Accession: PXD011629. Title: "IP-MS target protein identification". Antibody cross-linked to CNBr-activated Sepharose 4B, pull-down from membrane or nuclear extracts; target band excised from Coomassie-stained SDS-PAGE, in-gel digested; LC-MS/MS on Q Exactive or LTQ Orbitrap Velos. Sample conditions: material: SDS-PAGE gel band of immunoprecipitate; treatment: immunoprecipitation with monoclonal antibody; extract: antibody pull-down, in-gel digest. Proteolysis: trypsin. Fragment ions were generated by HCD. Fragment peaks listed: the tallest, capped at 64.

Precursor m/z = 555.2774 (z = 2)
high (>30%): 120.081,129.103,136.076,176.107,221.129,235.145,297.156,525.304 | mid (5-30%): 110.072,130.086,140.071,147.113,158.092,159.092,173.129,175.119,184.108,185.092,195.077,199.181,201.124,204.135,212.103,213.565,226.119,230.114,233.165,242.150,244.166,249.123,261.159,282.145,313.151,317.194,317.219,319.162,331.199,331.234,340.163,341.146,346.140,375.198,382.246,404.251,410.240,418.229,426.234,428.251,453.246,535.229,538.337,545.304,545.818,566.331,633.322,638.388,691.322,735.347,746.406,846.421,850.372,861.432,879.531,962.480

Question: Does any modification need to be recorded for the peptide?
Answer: The answer is no.

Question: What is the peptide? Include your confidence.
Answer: FTDINDSLGK
Confidence in the match: near certain
Could also be: nothing close

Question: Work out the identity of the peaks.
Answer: y1 147.113, y2 204.135, y3 317.219, y4 404.251, y6 633.322, y7 746.406, y8 861.432, y9 962.480, b2 249.123, y1-H2O 129.103, y1-NH3 130.086, b3-H2O 346.140, a2 221.129, imm F 120.081
Probably co-isolated: QTGAILPPSPK/2 at m/z 554.82, with b2 230.114, y2 244.166, y3 331.199, y4 428.251, y5 525.304, y6 638.388, y9 879.531